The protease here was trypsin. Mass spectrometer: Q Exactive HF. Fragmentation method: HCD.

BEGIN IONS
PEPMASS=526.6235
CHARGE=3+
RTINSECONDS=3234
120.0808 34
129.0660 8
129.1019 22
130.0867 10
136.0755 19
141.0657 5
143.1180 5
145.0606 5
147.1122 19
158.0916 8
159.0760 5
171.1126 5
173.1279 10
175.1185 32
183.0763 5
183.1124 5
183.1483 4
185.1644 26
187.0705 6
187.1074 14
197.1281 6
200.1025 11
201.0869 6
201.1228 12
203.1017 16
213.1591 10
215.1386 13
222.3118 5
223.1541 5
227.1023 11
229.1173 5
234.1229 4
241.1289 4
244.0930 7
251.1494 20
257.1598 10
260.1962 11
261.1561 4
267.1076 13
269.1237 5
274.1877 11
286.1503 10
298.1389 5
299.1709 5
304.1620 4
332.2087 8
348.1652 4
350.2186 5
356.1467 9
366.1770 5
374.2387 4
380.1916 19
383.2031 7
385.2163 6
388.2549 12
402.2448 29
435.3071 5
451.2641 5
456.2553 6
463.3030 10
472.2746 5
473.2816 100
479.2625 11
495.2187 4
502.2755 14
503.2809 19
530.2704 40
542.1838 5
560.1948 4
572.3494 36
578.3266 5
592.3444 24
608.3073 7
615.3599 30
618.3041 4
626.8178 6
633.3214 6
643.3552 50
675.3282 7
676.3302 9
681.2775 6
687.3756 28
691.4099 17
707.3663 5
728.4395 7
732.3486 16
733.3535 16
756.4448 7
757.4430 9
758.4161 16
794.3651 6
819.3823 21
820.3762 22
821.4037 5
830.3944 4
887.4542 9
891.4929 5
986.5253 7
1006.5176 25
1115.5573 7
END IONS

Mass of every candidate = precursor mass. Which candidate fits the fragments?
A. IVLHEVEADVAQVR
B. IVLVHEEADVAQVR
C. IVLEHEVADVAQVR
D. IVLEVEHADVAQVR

Option A, IVLHEVEADVAQVR. In terms of matched b and y ions, the counts are 17 for A, 13 for B, 13 for C and 11 for D.

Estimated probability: 99%
Peak identities: y1-NH3 = 158.09; y1 = 175.12; a2 = 185.16; b2 = 213.16; y2-NH3 = 257.16; y2 = 274.19; int(VAQ) = 299.17; int(HEV-H2O) = 348.17; int(VLH) = 350.22; int(HEV) = 366.18; int(LHE) = 380.19; y3-NH3 = 385.22; y3 = 402.24; a4 = 435.31; y4-NH3 = 456.26; b4 = 463.30; y4 = 473.28; int(VLHE) = 479.26; int(HEVE) = 495.22; y5 = 572.35; b5 = 592.34; y11-NH3++ = 618.30; y11++ = 626.82; y6 = 687.38; b6 = 691.41; y7 = 758.42; y8 = 887.45; b8 = 891.49; y9 = 986.53; b9 = 1006.52; y10 = 1115.56